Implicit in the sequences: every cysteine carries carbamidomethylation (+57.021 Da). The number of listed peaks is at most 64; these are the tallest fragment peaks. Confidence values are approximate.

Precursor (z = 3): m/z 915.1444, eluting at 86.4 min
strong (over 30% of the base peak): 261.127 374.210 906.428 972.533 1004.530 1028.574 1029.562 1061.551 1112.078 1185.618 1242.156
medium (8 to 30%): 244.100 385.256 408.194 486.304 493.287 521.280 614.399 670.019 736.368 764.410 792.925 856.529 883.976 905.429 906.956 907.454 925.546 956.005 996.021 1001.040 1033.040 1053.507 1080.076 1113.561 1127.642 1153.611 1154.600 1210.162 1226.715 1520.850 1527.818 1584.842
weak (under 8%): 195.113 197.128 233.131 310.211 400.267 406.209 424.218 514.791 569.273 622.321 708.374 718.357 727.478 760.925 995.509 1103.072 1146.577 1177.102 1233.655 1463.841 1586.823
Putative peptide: IM(+15.99)LFTGGPPTQGPGM(+15.99)VVGDELKTPIR
How sure: 0.99
Monoisotopic mass: 2742.4085 Da
Error: +1.1 ppm
Cleavages seen: 17 of 25
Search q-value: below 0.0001
Protein's organism: Mus musculus
Measured neutral mass: 2742.411 Da
Assigned peaks:
- int(PP), 195.113
- b(2)-CH4SO, 197.128
- a(2), 233.131
- b(2), 261.127
- b(3)-CH4SO, 310.211
- b(3), 374.210
- y(3), 385.256
- int(M(+15.99)LF), 408.194
- int(PPTQ), 424.218
- y(4), 486.304
- a(4), 493.287
- y(9)^2+, 514.791
- b(4), 521.280
- y(5), 614.399
- b(5), 622.321
- a(7), 708.374
- b(7)-H2O, 718.357
- y(6), 727.478
- b(7), 736.368
- y(15)-CH4SO^2+, 760.925
- y(14)^2+, 764.410
- y(15)^2+, 792.925
- y(7), 856.529
- y(18)^2+, 956.005
- y(19)-CH4SO^2+, 972.533
- y(19)-NH3^2+, 996.021
- y(20)-CH4SO^2+, 1001.040
- y(19)^2+, 1004.530
- y(9), 1028.574
- y(20)^2+, 1033.040
- y(21)^2+, 1061.551
- y(22)-CH4SO^2+, 1080.076
- y(22)-H2O^2+, 1103.072
- y(22)^2+, 1112.078
- y(10), 1127.642
- y(23)-CH4SO^2+, 1153.611
- y(23)-NH3^2+, 1177.102
- y(23)^2+, 1185.618
- y(11), 1226.715
- y(24)^2+, 1242.156
- y(15)-CH4SO, 1520.850
- y(14), 1527.818
- y(15), 1584.842

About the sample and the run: Material from Mus musculus was analysed. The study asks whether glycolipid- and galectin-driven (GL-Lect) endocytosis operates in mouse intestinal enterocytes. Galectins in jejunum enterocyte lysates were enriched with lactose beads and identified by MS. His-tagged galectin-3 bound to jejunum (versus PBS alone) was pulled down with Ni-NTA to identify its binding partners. Recorded for this sample: strain: C57BL/6; material: jejunum enterocytes. The proteins had been digested by trypsin. Tandem mass spectra were obtained by HCD.